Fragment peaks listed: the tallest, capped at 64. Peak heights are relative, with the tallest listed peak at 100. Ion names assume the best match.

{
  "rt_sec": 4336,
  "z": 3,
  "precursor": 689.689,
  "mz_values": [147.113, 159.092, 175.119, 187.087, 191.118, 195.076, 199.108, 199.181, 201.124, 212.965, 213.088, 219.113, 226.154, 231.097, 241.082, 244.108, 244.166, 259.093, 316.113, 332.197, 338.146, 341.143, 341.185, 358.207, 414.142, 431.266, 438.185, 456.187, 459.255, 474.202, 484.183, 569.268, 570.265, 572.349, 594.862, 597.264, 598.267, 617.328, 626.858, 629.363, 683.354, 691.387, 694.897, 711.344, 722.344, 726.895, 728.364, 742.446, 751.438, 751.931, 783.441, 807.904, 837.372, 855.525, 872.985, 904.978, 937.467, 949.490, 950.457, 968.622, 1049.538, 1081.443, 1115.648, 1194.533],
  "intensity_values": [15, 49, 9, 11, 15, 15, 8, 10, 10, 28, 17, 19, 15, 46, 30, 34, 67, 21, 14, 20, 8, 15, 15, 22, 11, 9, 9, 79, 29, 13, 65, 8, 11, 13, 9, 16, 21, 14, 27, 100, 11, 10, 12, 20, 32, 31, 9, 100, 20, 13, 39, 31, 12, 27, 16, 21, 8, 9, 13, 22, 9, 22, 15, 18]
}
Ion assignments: 147.113 y1 | 159.092 imm. W | 226.154 y2-H2O | 231.097 a2 | 241.082 b2-H2O | 244.108 internal GW | 244.166 y2 | 259.093 b2 | 316.113 b3 | 338.146 internal AEH | 341.185 y3-NH3 | 358.207 y3 | 414.142 internal EHM[+15.9949] | 459.255 y4 | 484.183 b4-H2O | 572.349 y5 | 594.862 y11-CH4SO^2+ | 597.264 b5-H2O | 626.858 y11^2+ | 629.363 y6 | 691.387 y12^2+ | 694.897 y13-CH4SO^2+ | 726.895 y13^2+ | 742.446 y7 | 751.438 y14-CH4SO^2+ | 783.441 y14^2+ | 855.525 y8 | 904.978 y16^2+ | 968.622 y9 | 1081.443 b9-H2O | 1115.648 y10 | 1194.533 b10-H2O
Peptide: EEGWLAEHM[+15.9949]LILGITNPK (99%)
Modified residues: oxidation on M9 | Molecular formula: C93H147N23O28S | Intensity explained: 64% | From protein: Phosphoenolpyruvate carboxykinase, cytosolic [GTP] (PCK1, Q8HYZ4) | Order not shown by the fragments: none

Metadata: The sample was taken from Bos taurus. Recorded for this sample: strain: German Holstein; material: kidney cortex and medulla; medium: total mixed ration, 15% crude protein. Enzyme: trypsin. Tandem mass spectra were obtained on Q Exactive HF.